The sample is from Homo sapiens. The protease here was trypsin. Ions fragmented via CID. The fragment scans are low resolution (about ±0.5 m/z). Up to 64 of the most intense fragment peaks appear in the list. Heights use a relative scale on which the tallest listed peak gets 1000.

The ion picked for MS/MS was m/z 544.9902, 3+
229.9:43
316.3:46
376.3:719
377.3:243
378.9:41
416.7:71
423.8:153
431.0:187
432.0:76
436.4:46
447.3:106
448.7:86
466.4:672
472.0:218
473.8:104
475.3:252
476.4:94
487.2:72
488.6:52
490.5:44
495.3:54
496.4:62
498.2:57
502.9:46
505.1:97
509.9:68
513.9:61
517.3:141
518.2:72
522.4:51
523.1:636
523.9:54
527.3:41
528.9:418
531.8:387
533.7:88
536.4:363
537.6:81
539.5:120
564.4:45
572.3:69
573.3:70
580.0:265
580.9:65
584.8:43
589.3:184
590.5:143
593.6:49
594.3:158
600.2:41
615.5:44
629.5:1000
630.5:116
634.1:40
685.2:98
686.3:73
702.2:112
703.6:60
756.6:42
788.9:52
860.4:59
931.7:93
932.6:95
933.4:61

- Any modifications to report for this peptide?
  Yes, it is modified: a TMT 6/10/11-plex tag on the N-terminus and a TMT 6/10/11-plex tag on K11.

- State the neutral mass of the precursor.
  By the relation M = (m/z − 1.00728) × 3, M is 1631.949 Da.

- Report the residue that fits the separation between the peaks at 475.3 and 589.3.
  The residue matching the gap of 114.0 is asparagine (N), residue mass 114.0.

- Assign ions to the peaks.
  376.3 is y1, 475.3 is y2, 589.3 is y3, 702.2 is y4, 594.3 is y9++, 517.3 is b3, 860.4 is b6, 431.0 is b6++, 466.4 is b7++, 523.1 is b8++, 580.0 is b9++, 629.5 is b10++, 572.3 is y3-NH3, 377.3 is y1 M+1, 476.4 is y2 M+1

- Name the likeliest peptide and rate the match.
  [+229.1629]-DTATEIAINVK[+229.1629]
Certainty: 99%
Lower-ranked matches: -

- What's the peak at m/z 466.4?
  The signal at m/z 466.4 corresponds to b7++, namely the first 7 residues (DTATEIA), charge 2+.

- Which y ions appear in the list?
  y1, y2, y3, y4 and y9.

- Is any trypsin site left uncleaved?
  There are none.

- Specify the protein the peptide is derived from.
  Diacylglycerol kinase eta (DGKH, Q86XP1), residues 1045 to 1055.